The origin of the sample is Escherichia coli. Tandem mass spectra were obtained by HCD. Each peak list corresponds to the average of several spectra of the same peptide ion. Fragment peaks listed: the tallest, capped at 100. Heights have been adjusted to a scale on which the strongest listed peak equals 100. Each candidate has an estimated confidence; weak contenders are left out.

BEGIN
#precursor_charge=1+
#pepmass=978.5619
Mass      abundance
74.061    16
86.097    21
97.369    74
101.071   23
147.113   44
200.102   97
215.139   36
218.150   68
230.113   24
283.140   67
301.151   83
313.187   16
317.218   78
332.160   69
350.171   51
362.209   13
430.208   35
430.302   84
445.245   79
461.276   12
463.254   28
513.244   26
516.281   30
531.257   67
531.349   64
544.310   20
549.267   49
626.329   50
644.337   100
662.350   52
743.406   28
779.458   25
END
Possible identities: {"AQTFTLVAK": "99%"}
Modified residues: none
Monoisotopic mass: 977.5546 Da
Intensity explained: 75%
Taxon: Escherichia coli
Interpreted peaks: 147.11 = y1, 218.15 = y2, 317.22 = y3, 430.30 = y4, 531.35 = y5, 200.10 = b2, 301.15 = b3, 549.27 = b5, 662.35 = b6, 430.21 = b4-H2O, 531.26 = b5-H2O, 644.34 = b6-H2O, 743.41 = b7-H2O, 215.14 = int(TL), 230.11 = int(QT), 332.16 = int(TFT-H2O), 350.17 = int(TFT), 362.21 = int(FTL), 461.28 = int(FTLV), 463.25 = int(TFTL), 74.06 = immonium T, 86.10 = immonium L/I, 101.07 = immonium Q